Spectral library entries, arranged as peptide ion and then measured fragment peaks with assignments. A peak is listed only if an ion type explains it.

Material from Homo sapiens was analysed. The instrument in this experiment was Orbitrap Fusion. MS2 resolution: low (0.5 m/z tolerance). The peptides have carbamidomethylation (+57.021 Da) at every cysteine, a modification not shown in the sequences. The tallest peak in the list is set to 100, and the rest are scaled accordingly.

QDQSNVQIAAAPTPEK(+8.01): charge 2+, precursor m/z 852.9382
picco 155.12: 35 = y1
picco 216.12: 18 = a2
picco 226.07: 44 = b2-H2O
picco 244.06: 43 = b2
picco 284.15: 21 = y2
picco 355.06: 54 = b3-NH3
picco 372.18: 18 = b3
picco 381.22: 100 = y3
picco 555.27: 36 = b5-H2O
picco 561.28: 29 = y5-H2O
picco 579.33: 79 = y5
picco 580.25: 30 = y5 M+1
picco 650.35: 42 = y6
picco 655.20: 53 = b6-NH3
picco 656.26: 20 = b6-NH3 M+1
picco 721.38: 46 = y7
picco 792.40: 58 = y8
picco 793.38: 30 = y8 M+1
picco 844.20: 40 = precursor-H2O^2
picco 905.49: 45 = y9
picco 1016.51: 21 = y10-NH3
picco 1033.50: 52 = y10
picco 1034.48: 28 = y10 M+1
picco 1132.55: 19 = y11
picco 1246.54: 22 = y12
picco 1333.66: 22 = y13
picco 1403.65: 19 = b14-H2O
Match probability: 99%

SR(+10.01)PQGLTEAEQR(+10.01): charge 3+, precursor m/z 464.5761
picco 157.08: 43 = y2^2
picco 185.09: 86 = y1
picco 226.10: 32 = a2
picco 254.08: 29 = b2
picco 313.17: 80 = y2
picco 442.19: 45 = y3
picco 513.24: 97 = y4
picco 514.20: 22 = y4 M+1
picco 536.25: 100 = b5
picco 537.32: 37 = b5 M+1
picco 642.28: 52 = y5
picco 649.30: 54 = b6
picco 743.31: 64 = y6
picco 744.28: 26 = y6 M+1
Match probability: 99%

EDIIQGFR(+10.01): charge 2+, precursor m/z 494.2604
picco 102.07: 13 = a1
picco 120.08: 17 = imm(F)
picco 167.07: 13 = y1-H2O
picco 185.14: 43 = y1
picco 217.05: 17 = a2
picco 227.11: 28 = b2-H2O
picco 245.07: 44 = b2
picco 314.10: 9 = y2-H2O
picco 332.21: 6 = y2
picco 340.13: 7 = b3-H2O
picco 358.15: 7 = b3
picco 371.24: 11 = y3-H2O
picco 389.21: 68 = y3
picco 390.33: 7 = y3 M+1
picco 517.29: 100 = y4
picco 518.20: 20 = y4 M+1
picco 630.40: 86 = y5
picco 631.40: 20 = y5 M+1
picco 743.50: 24 = y6
picco 744.42: 9 = y6 M+1
picco 858.43: 9 = y7
Match probability: 99%

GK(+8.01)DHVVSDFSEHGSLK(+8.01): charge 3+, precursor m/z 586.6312
picco 155.08: 100 = y1
picco 194.12: 21 = b2
picco 268.16: 18 = y2
picco 273.27: 17 = b5^2
picco 275.19: 42 = y5^2
picco 291.14: 19 = b3-H2O
picco 322.69: 19 = b6^2
picco 355.22: 24 = y3
picco 383.27: 32 = y7^2
picco 395.22: 28 = y4-NH3
picco 412.25: 67 = y4
picco 413.15: 24 = y4 M+1
picco 418.22: 30 = a4
picco 446.22: 57 = b4
picco 456.95: 40 = y8^2
picco 527.25: 20 = b5-H2O
picco 545.28: 76 = b5
picco 546.25: 25 = b5 M+1
picco 549.33: 84 = y5
picco 550.32: 22 = y5 M+1
picco 557.95: 27 = y10^2
picco 644.41: 28 = b6
picco 678.37: 38 = y6
picco 702.43: 31 = b13^2
picco 714.31: 38 = b7-NH3
picco 715.28: 19 = b7-NH3 M+1
picco 731.39: 16 = b7
picco 747.34: 19 = y7-H2O
picco 765.39: 72 = y7
picco 766.38: 34 = y7 M+1
picco 846.36: 43 = b8
picco 847.38: 29 = b8 M+1
picco 912.44: 32 = y8
picco 1027.41: 23 = y9
picco 1114.49: 43 = y10
picco 1115.49: 30 = y10 M+1
picco 1209.46: 18 = b11
picco 1213.52: 25 = y11
picco 1214.51: 18 = y11 M+1
Match probability: 99%

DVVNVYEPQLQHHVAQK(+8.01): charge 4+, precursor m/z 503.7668
picco 187.08: 100 = a2
picco 197.11: 13 = b2-H2O
picco 227.14: 26 = y4^2
picco 265.11: 20 = y2-H2O
picco 283.22: 8 = y2
picco 314.11: 11 = b3
picco 337.16: 12 = y3-NH3
picco 354.20: 21 = y3
picco 398.55: 10 = y10^3
picco 428.17: 14 = b4
picco 453.32: 11 = y4
picco 527.31: 9 = b5
picco 590.32: 15 = y5
picco 591.36: 8 = y5 M+1
picco 597.51: 53 = y10^2
picco 652.92: 16 = y11-H2O^2
picco 727.35: 16 = y6
picco 728.31: 7 = y6 M+1
picco 743.52: 10 = y12^2
picco 780.37: 82 = b13^2
picco 855.46: 7 = y7
picco 968.47: 12 = y8
picco 969.47: 8 = y8 M+1
picco 1193.55: 11 = y10
picco 1194.56: 8 = y10 M+1
Match probability: 99%